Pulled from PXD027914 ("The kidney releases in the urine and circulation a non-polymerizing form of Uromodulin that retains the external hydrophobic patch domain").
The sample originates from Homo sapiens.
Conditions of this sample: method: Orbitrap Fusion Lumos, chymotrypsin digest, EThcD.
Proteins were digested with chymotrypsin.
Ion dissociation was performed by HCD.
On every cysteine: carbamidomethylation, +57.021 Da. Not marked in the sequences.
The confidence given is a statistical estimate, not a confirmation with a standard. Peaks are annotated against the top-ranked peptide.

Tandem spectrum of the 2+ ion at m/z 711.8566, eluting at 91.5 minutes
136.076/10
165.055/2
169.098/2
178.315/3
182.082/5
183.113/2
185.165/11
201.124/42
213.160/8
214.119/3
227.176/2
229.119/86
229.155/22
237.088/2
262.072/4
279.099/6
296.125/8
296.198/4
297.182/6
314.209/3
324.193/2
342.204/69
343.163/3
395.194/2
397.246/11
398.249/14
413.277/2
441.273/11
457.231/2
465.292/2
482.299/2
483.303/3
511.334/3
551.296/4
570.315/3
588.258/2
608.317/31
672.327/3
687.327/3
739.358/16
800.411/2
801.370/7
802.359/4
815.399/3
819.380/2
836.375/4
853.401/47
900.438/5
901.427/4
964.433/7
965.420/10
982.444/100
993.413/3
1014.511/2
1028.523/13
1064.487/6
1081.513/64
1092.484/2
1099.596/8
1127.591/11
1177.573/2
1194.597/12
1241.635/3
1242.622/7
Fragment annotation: y1 (182.082); y2 (296.125); y3 (395.194); y4 (551.296); y5 (608.317); y6 (739.358); y7 (853.401); y8 (982.444); y9 (1081.513); y10 (1194.597); b2 (229.119); b3 (342.204); b4 (441.273); b5 (570.315); b7 (815.399); b9 (1028.523); b10 (1127.591); b11 (1241.635); y2-NH3 (279.099); y7-NH3 (836.375); y8-H2O (964.433); y8-NH3 (965.420); y9-NH3 (1064.487); y10-NH3 (1177.573); b3-H2O (324.193); a2 (201.124); a3 (314.209); a4 (413.277); a10 (1099.596); int LV-CO (185.165); int LV (213.160); int VN (214.119); int LL (227.176); int VEN (343.163); Imm-Y (136.076)
Suggested sequence: DLLVENMGRVNY
Conf.: 0.99
Formula: C61H99N17O20S; Calculated monoisotopic mass: 1421.6973 Da; Precursor error: +0.9 ppm; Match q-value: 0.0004; Residues the ladder does not order: D1-L2